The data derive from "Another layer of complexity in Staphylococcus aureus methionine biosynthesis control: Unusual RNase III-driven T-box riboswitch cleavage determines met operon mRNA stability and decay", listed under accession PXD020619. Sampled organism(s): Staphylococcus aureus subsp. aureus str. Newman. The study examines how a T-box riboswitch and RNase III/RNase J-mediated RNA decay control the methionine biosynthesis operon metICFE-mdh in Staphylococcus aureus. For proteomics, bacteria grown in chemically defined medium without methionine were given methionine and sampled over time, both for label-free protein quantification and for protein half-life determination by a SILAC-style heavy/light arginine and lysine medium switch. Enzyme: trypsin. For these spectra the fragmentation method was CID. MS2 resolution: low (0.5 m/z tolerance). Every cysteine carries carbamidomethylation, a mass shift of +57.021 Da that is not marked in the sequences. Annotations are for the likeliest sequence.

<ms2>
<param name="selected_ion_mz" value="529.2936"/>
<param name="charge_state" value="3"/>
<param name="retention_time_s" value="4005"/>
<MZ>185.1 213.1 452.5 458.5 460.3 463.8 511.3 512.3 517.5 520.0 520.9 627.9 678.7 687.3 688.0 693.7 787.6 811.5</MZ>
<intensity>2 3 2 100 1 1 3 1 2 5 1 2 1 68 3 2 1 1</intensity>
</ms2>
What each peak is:
687.3: y13++
458.5: y13+++
213.1: b2
Peptide call: VIPEIDGK[Label:13C(6)15N(2)]LDGGAQR[Label:13C(6)15N(4)] (moderate, 70%); alternatively another sequence or form (very weak, 30%)
Neutral mass: 1584.859 Da